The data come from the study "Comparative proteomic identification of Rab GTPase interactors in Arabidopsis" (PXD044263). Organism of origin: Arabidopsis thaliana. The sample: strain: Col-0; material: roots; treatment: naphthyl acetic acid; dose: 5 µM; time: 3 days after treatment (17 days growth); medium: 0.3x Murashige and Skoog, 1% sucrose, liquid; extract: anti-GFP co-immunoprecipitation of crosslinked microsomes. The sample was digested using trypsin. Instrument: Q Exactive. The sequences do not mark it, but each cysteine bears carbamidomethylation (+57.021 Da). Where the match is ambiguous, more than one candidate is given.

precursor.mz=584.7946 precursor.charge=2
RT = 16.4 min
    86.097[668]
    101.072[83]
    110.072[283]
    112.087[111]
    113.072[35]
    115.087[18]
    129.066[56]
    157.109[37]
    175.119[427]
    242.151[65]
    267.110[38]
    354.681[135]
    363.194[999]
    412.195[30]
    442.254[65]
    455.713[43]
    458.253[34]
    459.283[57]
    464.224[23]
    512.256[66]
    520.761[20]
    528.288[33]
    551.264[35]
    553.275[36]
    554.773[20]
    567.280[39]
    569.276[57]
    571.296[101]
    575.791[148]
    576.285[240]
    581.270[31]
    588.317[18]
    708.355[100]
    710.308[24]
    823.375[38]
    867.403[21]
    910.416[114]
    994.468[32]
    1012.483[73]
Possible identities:
- GALSDHEQRR [very strong]
Mods: none; Elemental formula: C46H77N19O17; Monoisotopic mass: 1167.5745 Da; Mass error: +0.1 ppm; Intensity explained: 92%; Cleavages seen: 6 of 9; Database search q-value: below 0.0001; Neutral mass: 1167.575 Da
Explained peaks: y1 at 175.119; y3 at 459.283; y4 at 588.317; y5 2+ at 363.194; y7 2+ at 464.224; y8 2+ at 520.761; b2 at 129.066; b3 at 242.151; b6 at 581.270; b7 at 710.308; b9 at 994.468; y1-H2O at 157.109; y3-NH3 at 442.254; y4-NH3 at 571.296; y5-NH3 at 708.355; y5-NH3 2+ at 354.681; y6-NH3 at 823.375; y6-NH3 2+ at 412.195; y7-NH3 at 910.416; y7-NH3 2+ at 455.713; y8-NH3 2+ at 512.256; a2 at 101.072; a6 at 553.275; precursor-H2O 2+ at 575.791; precursor-NH3 2+ at 576.285; internal HE at 267.110; Imm-L/I at 86.097; Imm-H at 110.072; Imm-R-NH3 at 112.087